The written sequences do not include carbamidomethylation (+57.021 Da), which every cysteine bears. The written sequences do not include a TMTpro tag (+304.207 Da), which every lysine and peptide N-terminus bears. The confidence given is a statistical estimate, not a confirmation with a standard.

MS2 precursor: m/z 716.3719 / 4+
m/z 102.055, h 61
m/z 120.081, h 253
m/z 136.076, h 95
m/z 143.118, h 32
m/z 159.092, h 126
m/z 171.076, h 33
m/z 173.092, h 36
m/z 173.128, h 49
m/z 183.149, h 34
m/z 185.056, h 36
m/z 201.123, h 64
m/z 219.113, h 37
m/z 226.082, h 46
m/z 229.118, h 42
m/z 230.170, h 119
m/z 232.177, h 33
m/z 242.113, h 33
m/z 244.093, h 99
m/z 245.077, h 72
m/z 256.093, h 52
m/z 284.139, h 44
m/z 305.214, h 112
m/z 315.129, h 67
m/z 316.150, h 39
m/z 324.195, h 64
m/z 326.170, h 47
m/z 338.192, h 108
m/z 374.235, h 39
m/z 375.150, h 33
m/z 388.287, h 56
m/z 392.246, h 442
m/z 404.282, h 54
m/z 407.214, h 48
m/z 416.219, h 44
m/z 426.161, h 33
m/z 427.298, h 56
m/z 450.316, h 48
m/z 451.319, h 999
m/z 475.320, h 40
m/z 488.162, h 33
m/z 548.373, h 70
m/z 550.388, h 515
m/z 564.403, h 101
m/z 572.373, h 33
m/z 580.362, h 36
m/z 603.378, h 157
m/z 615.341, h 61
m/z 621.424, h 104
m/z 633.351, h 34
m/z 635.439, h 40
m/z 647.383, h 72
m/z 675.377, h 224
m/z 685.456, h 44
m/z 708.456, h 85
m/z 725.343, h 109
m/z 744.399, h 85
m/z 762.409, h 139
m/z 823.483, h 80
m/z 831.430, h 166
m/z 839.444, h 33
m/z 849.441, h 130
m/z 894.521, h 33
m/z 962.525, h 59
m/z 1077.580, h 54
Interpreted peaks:
y1+ +K	451.319
y2+ +V	550.388
y3+ +A	621.424
y4+ +S	708.456
y5+ +D	823.483
y6+ +A	894.521
b1+ +S	392.246
b3+ +PW	675.377
b4+ +S	762.409
b5+ +S	849.441
b6+ +L	962.525
b4-H2O+	744.399
b5-H2O+	831.430
a3+	647.383
internal TA	173.092
internal SL-CO	173.128
internal SL	201.123
internal AF	219.113
internal EN-H2O	226.082
internal LD	229.118
internal EN	244.093
internal DE	245.077
internal PW	284.139
internal NEA	315.129
internal SLD	316.150
internal STAD	375.150
internal DENE	488.162
imm(E)	102.055
imm(F)	120.081
imm(W)	159.092
whole tag	305.214
Ranked matches:
- SPWSSLDENEAFLSTADSAVK [firm, 99%]
Chemical formula: C114[13C]14H198N26[15N]4O43
Explained intensity: 70%
Observed mass: 2861.458 Da

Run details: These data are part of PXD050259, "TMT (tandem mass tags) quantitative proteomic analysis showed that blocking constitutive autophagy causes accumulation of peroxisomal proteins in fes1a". The sample derives from Arabidopsis thaliana. Sample details: material: seedlings; medium: MS solid medium. Proteins were digested with trypsin. Acquisition: HCD on Q Exactive HF.